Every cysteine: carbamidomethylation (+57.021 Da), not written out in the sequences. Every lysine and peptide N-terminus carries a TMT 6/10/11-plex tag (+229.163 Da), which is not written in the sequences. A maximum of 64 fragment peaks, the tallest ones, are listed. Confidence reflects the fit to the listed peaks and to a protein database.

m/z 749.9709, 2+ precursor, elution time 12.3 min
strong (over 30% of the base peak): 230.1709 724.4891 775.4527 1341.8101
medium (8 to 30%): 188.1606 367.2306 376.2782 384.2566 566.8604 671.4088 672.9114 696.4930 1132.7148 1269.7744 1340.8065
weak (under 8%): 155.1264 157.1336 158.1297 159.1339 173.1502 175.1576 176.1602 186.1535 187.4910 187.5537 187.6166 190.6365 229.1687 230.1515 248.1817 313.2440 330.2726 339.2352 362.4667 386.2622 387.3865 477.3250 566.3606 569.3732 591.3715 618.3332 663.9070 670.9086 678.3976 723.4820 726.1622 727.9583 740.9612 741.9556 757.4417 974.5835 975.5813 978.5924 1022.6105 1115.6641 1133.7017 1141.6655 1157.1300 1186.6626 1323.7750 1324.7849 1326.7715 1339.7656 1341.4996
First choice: HKPSNTK (prob. 0.99)
Mods: only the fixed ones | Error: +2.4 ppm | Matched intensity: 55% | Bond coverage: 6 of 6 | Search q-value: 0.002 | Precursor neutral mass: 1497.927 Da
Identified fragments: 376.2782 y1, 477.3250 y2, 591.3715 y3, 678.3976 y4, 775.4527 y5, 1132.7148 y6, 566.8604 y6++, 367.2306 b1, 724.4891 b2, 1022.6105 b5, 757.4417 y5-H2O, 339.2352 a1, 696.4930 a2, 740.9612 precursor-H2O++, 230.1709 intact tag

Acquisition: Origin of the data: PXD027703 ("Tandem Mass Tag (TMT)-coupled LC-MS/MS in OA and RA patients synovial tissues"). Sample origin: Homo sapiens. Sample details: run type: fraction series; material: synovial tissue; mixed groups: rheumatoid arthritis pools and osteoarthritis pools; extract: high pH reversed-phase peptide fraction. Digestion enzyme: trypsin. Instrument used: Q Exactive. Fragmentation used: HCD.